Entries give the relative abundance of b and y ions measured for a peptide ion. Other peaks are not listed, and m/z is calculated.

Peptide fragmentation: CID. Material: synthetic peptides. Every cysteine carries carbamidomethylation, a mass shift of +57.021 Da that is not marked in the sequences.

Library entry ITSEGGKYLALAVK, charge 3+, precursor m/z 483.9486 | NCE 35
147.113   1 y1+, 159.113   1 y3++, 215.139   9 b2+, 246.181   1 y2+, 251.173   1 y5++, 302.171   1 b3+, 307.715   1 y6++, 317.218   1 y3+, 337.179   1 b7++, 389.247   2 y7++,
418.711   1 b8++, 430.302   3 y4+, 431.214   2 b4+, 475.253   3 b9++, 488.235   1 b5+, 501.340   7 y5+, 510.316   8 y10++, 510.772   8 b10++, 545.257   1 b6+, 567.314   1 b11++,
574.837   2 y11++, 602.832   1 b12++, 614.424   2 y6+, 618.353   100 y12++, 668.877   53 y13++, 777.487   1 y7+, 836.415   2 b8+, 949.499   1 b9+, 1020.536   1 b10+

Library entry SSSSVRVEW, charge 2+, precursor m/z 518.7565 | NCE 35
175.071   11 b2+, 205.097   70 y1+, 262.103   7 b3+, 295.158   4 y4++, 334.140   20 y2+, 349.135   10 b4+, 352.190   3 b7++, 388.208   9 y6++, 431.725   31 y7++, 433.208   26 y3+,
448.204   15 b5+, 475.241   46 y8++, 589.309   47 y4+, 604.305   13 b6+, 688.378   41 y5+, 703.373   34 b7+, 775.410   18 y6+, 832.416   100 b8+, 862.442   40 y7+

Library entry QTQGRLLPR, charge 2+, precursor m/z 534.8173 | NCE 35
175.119   35 y1+, 230.114   6 b2+, 272.172   87 y2+, 286.151   1 b5++, 327.724   4 y5++, 356.235   4 y6++, 358.172   3 b3+, 385.256   41 y3+, 399.235   3 b7++, 415.194   2 b4+,
420.264   22 y7++, 447.761   15 b8++, 470.788   29 y8++, 498.340   67 y4+, 571.295   16 b5+, 654.441   4 y5+, 684.379   17 b6+, 711.462   5 y6+, 797.463   100 b7+, 839.521   15 y7+,
894.516   42 b8+, 940.569   10 y8+

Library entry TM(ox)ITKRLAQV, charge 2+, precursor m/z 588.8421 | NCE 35
246.145   12 y2+, 249.090   51 b2+, 296.162   1 b5++, 317.182   4 y3+, 362.174   19 b3+, 374.213   4 b6++, 408.259   15 y7++, 430.266   12 y4+, 463.222   13 b4+, 464.801   61 y8++,
466.273   19 b8++, 530.303   100 b9++, 538.318   20 y9++, 714.462   35 y6+, 747.418   13 b6+, 815.510   83 y7+, 860.502   16 b7+, 928.594   83 y8+, 931.539   47 b8+, 1059.598   1 b9+,
1075.629   1 y9+